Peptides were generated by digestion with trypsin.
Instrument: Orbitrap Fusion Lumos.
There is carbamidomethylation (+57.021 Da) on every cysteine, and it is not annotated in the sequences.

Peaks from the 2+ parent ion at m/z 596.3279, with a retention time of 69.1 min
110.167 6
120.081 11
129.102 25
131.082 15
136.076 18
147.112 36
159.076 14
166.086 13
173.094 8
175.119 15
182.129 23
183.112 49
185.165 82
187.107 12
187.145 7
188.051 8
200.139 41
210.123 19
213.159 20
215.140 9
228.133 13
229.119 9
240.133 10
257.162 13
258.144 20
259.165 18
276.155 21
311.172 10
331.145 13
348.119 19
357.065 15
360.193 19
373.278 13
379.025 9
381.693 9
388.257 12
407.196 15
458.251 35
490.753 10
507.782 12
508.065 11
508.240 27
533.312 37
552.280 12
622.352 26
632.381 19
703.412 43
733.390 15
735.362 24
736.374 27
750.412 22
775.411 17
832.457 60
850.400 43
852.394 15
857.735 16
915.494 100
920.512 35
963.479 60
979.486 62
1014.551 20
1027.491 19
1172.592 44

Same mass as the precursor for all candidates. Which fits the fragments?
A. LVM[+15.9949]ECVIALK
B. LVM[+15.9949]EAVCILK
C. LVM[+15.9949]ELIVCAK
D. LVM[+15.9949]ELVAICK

Answer: B
Matching b and y ions: 6 for A, 9 for B, 6 for C and 6 for D.

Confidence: near certain, 99%
Explained peaks: 129.102 y1-H2O | 147.112 y1 | 185.165 a2 | 213.159 b2 | 348.119 int(M[+15.9949]EA) | 360.193 b3 | 373.278 y3 | 533.312 y4 | 632.381 y5 | 703.412 y6 | 832.457 y7 | 915.494 y8-CH4SO | 979.486 y8